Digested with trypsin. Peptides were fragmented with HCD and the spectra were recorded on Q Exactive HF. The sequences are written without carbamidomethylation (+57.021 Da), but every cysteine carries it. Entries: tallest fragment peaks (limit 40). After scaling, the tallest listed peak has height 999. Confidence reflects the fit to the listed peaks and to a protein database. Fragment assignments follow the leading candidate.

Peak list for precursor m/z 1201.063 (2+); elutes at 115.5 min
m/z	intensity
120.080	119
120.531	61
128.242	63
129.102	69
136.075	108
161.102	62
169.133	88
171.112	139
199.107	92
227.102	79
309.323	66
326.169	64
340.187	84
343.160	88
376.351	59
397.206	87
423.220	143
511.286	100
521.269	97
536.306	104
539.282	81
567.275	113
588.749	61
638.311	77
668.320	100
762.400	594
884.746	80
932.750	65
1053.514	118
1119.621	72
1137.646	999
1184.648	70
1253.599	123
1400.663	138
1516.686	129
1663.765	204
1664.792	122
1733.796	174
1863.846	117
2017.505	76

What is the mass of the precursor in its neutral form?
In daltons, 2400.111, from (m/z − 1.00728) × 2.

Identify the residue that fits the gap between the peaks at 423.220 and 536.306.
The step is 113.086; leucine or isoleucine (L/I) has residue mass 113.084 and matches it.

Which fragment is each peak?
120.080 is immonium F, 129.102 is y1-H2O, 136.075 is immonium Y, 171.112 is a2, 199.107 is b2, 227.102 is internal-PE, 326.169 is internal-PVE, 340.187 is internal-PEL, 343.160 is b4, 397.206 is internal-PVEA, 423.220 is y3, 511.286 is a6, 521.269 is b6-H2O, 536.306 is y4, 539.282 is b6, 567.275 is internal-PSGPVE, 668.320 is b7, 762.400 is y6, 1053.514 is y8, 1253.599 is y10, 1400.663 is y11, 1733.796 is y14

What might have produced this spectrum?
TPSGPVEAFDFAEYQPELFEK, almost certain, 99%

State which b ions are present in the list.
b2, b4, b6 and b7.

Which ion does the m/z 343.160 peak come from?
m/z 343.160 is b4: the first 4 residues (TPSG), charge 1+.